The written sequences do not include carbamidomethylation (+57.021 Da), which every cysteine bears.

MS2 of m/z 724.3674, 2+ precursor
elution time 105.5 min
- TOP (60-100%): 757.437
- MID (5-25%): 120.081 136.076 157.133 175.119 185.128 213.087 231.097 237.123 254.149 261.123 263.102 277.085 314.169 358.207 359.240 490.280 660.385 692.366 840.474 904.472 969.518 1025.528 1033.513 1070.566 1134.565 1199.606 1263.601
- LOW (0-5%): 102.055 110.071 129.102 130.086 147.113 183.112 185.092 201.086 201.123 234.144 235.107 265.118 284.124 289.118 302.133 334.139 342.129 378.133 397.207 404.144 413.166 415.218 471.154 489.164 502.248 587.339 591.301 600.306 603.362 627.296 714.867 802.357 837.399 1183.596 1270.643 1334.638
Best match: IAETEM[Oxidation]PGLMALR
Estimated confidence: 50%
Close rivals: IAETEM[Oxidation]PGLMAIR, 50%
Measured neutral mass: 1446.720 Da
What each peak is for the first candidate:
E immonium: 102.055
a2: 157.133
y1: 175.119
b2: 185.128
internal-AE: 201.086
internal-ET-H2O: 213.087
internal-ET: 231.097
internal-EM[Oxidation]: 277.085
internal-AET-H2O: 284.124
internal-AET: 302.133
b3: 314.169
y3: 359.240
internal-TEM[Oxidation]: 378.133
b4-H2O: 397.207
b4: 415.218
y4: 490.280
y5: 603.362
b6-CH4SO: 627.296
y6: 660.385
p-CH4SO²⁺: 692.366
y7: 757.437
y8-CH4SO: 840.474
y8: 904.472
y9-CH4SO: 969.518
y9: 1033.513
y10-CH4SO: 1070.566
y10: 1134.565
y11-CH4SO: 1199.606
y11: 1263.601
y12-CH4SO: 1270.643
y12: 1334.638

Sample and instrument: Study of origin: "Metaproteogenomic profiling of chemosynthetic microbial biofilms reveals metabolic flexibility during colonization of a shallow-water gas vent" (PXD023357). Sample details: organism: microbial mat metagenome (Epsilon- and Gammaproteobacteria); material: filamentous microbial biofilm; setting: shallow-water marine gas vent, about 3 m depth; extract: total protein, Laemmli buffer and urea, in-gel trypsin digest; method: label-free nanoLC-MS/MS, C18, Q Exactive HF, data-dependent acquisition. The digestion used trypsin.